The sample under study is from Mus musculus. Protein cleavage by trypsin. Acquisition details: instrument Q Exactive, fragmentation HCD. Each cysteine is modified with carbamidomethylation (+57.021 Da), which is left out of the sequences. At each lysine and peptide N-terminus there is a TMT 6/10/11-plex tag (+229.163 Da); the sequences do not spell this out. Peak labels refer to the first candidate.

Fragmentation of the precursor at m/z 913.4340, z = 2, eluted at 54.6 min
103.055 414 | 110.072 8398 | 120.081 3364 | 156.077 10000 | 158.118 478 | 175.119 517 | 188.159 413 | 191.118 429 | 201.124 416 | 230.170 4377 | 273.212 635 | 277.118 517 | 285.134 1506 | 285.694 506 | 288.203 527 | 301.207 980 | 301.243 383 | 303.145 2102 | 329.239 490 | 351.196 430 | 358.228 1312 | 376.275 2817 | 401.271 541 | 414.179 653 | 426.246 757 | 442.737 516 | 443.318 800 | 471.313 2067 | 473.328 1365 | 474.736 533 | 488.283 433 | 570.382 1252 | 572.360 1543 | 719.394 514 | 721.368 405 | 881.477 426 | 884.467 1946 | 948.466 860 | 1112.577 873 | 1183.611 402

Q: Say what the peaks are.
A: 156.077 [y_1 +H] | 303.145 [y_2 +F] | 301.207 [b_1 +A] | 358.228 [b_2 +G] | 471.313 [b_3 +L] | 572.360 [b_4 +T] | 719.394 [b_5 +M[+15.9949]] | 948.466 [b_7 +ND] | 285.134 [y_2-H2O] | 414.179 [y_3-H2O] | 884.467 [b_7-CH4SO] | 1112.577 [b_9-CH4SO] | 1183.611 [b_10-CH4SO] | 273.212 [a_1] | 443.318 [a_3] | 277.118 [FE internal] | 110.072 [imm H] | 120.081 [imm F] | 230.170 [intact tag]

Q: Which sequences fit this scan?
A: AGLTM[+15.9949]NDIDAFEFH (99%)

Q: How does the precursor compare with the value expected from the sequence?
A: Error in ppm: -1.1 (calculated m/z 913.4350).

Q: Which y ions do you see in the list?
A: y1 and y2.

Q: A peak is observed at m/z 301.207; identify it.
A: What appears at m/z 301.207 is b_1, namely the first residue (A), charge 1+.